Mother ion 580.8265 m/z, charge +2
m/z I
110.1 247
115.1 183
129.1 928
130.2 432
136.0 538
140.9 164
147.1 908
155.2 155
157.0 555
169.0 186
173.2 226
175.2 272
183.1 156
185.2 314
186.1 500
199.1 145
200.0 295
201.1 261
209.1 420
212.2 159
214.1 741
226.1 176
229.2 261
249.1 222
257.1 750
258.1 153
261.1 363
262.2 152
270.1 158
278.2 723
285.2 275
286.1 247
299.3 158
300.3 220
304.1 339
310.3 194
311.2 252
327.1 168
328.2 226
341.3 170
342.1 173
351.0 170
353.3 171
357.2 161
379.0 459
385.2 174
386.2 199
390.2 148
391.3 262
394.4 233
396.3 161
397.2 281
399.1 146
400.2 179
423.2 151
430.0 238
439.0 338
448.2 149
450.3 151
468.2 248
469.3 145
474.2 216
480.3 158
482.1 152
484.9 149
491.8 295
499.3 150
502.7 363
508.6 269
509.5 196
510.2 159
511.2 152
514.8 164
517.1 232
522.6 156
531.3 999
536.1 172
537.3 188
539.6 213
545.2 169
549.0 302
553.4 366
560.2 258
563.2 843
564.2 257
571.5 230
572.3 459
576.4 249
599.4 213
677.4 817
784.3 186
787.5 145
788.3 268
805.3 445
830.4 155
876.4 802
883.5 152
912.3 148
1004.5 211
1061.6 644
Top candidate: VGGAAQTK(cam)IMK 75%
Peak identities: a2 129.1 | y1 147.1 | b2 157.0 | a3 186.1 | b3 214.1 | a4 257.1 | y2 278.2 | b4 285.2 | y3 391.3 | y7^2+ 439.0 | y8^2+ 474.2 | y9^2+ 502.7 | y10^2+ 531.3 | y4 576.4 | y5 677.4 | y6 805.3 | y7 876.4 | b9 883.5 | y9 1004.5 | y10 1061.6

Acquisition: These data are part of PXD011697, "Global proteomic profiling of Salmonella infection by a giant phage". The analysed material came from Salmonella phage SPN3US. The sample: material: cells; medium: M9CA medium with glucose. Protein cleavage by trypsin. Measurements were performed with Orbitrap Fusion Lumos as the instrument. Fragment m/z values are accurate only to about 0.5.